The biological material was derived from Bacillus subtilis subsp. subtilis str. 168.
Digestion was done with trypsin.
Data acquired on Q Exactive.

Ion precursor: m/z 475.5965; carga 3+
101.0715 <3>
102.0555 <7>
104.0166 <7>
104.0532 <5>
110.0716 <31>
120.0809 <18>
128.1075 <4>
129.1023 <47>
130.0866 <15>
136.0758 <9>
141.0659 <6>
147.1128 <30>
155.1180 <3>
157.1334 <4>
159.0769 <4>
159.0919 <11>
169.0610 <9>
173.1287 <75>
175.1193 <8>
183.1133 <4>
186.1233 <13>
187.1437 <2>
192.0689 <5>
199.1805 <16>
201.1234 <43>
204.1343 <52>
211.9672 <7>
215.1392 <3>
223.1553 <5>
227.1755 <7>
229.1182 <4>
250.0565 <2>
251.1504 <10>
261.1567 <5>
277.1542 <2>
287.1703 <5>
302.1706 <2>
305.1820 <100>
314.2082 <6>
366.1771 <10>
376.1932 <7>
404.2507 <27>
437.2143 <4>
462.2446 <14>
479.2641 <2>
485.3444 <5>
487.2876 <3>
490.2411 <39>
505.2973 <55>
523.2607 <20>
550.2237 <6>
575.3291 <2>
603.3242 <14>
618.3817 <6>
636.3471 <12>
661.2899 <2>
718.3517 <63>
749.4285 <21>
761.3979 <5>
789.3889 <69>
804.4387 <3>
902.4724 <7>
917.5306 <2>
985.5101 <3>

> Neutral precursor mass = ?
That works out to 1423.768 Da: (m/z − 1.00728) × 3.

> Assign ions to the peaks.
y(1) 147.1128
y(2) 204.1343
y(3) 305.1820
y(4) 404.2507
y(5) 505.2973
y(6) 618.3817
y(8) 804.4387
y(9) 917.5306
y(1)-H2O 129.1023
y(1)-NH3 130.0866
y(2)-H2O 186.1233
y(3)-H2O 287.1703
y(5)-H2O 487.2876
y(11)-H2O²⁺ 575.3291
b(2)-H2O 169.0610
b(5)-H2O 490.2411
b(6)-H2O 603.3242
b(7)-H2O 718.3517
b(8)-H2O 789.3889
b(9)-H2O 902.4724
a(1) 102.0555
a(2) 159.0769
TV-CO internal 173.1287
TV-H2O internal 183.1133
LT-CO internal 187.1437
TV internal 201.1234
LT internal 215.1392
LH-CO internal 223.1553
LD internal 229.1182
LH internal 251.1504
TVT internal 302.1706
LTV internal 314.2082
HLD internal 366.1771
HLDA internal 437.2143
LHLD internal 479.2641
imm H 110.0716

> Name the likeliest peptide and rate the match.
EGALHLDALTVTGK
Conf.: near certain

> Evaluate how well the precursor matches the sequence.
We calculate m/z 475.5963, so the error is +0.4 ppm.

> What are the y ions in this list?
y1, y2, y3, y4, y5, y6, y8 and y9.

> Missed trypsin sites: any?
No, none.